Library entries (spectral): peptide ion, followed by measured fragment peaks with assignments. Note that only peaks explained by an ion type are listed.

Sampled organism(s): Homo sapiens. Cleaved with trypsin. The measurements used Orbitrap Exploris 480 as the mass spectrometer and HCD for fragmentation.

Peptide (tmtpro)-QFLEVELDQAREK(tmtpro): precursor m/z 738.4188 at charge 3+
112.087 13 imm(R-NH3)
120.081 76 imm(F)
305.215 100 whole tag
405.279 15 a1
433.274 29 b1
451.320 60 y1
468.285 20 y5²⁺
562.351 12 y2-H2O
580.338 13 b2
693.429 15 b3
822.465 23 b4
935.559 14 y5
1050.583 16 b6
1292.719 11 y8
1391.780 14 y9
1520.825 14 y10
Posterior probability: 99%